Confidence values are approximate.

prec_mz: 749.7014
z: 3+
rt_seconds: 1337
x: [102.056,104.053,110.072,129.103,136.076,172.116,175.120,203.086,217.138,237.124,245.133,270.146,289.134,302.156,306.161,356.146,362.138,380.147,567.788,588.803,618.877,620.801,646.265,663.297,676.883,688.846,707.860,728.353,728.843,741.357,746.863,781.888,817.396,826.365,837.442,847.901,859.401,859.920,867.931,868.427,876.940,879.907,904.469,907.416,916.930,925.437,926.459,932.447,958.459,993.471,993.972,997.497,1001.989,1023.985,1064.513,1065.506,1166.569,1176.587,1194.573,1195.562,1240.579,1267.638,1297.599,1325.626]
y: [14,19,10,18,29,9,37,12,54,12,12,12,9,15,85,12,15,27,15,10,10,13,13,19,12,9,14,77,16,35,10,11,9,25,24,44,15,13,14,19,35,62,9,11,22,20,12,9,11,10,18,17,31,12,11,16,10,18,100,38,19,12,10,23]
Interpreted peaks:
m/z 104.053: imm. M
m/z 175.120: y1+
m/z 217.138: a2+
m/z 245.133: b2+
m/z 302.156: b3+
m/z 707.860: y13++
m/z 916.930: y17++
m/z 993.471: y19-NH3++
m/z 993.972: y19-NH3++ 13C
m/z 1001.989: y19++
m/z 1267.638: y12+
Interpretation: MIGIDSTDFGTDSGTNFKGKR (prob. 90%)
Formula: C95H151N27O34S | Mass error: +8.3 ppm | Explained intensity: 18% | From protein: UDP-N-acetylmuramoylalanine--D-glutamate ligase (murD, A0A8S0X6Y9) | Residues: 1-21 | Organism: Acididesulfobacillus acetoxydans | Order not shown by the fragments: M1-I2, D5-D8, G10-K20
Probably co-isolated: TSVMRVYPMEMR/2 at m/z 750.37, with y2+ 306.161, y5+ 663.297, y6+ 826.365, y7+ 925.437, b10+ 1194.573

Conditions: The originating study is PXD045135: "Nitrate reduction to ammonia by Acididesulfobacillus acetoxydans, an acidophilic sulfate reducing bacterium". The biological source of the sample is Acididesulfobacillus acetoxydans. Sample conditions: strain: DSM 29876; material: cells; medium: anoxic basal medium with glycerol and yeast extract; time: mid-exponential phase; treatment: sulfate as electron acceptor (20 mM sulfate). Proteolysis was carried out with trypsin. Data were collected with HCD fragmentation on Orbitrap Exploris 480.